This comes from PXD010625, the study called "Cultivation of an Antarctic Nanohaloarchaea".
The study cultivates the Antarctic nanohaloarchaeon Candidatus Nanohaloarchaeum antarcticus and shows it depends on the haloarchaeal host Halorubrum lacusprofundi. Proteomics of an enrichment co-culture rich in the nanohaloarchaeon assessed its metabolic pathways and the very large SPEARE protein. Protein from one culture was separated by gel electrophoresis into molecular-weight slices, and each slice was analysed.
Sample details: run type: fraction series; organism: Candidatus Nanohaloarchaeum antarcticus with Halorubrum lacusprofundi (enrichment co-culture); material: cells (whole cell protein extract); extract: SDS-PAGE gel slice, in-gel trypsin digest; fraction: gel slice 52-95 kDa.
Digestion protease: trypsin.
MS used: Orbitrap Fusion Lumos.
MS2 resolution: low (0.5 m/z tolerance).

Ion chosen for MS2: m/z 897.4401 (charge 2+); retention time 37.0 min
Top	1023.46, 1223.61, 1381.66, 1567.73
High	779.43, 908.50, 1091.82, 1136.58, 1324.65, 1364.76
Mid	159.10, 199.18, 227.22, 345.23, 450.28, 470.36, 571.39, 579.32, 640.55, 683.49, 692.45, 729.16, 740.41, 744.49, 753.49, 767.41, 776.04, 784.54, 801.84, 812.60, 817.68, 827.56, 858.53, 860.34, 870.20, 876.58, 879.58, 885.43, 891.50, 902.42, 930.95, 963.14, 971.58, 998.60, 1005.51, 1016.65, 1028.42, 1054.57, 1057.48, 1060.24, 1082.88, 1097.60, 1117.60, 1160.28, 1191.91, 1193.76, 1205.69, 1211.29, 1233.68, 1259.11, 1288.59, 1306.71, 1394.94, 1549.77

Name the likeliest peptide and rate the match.
IIWGTSIDESLEGSMR
Match probability: 0.99

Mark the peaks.
159.10	imm W
199.18	a2
227.22	b2
450.28	y4
470.36	b4
571.39	b5
579.32	y5
692.45	y6
753.49	b7-H2O
779.43	y7
784.54	y14++
858.53	a8
891.50	y8-NH3
908.50	y8
1005.51	y9-H2O
1023.46	y9
1136.58	y10
1205.69	y11-H2O
1223.61	y11
1306.71	y12-H2O
1324.65	y12
1381.66	y13
1549.77	y14-H2O
1567.73	y14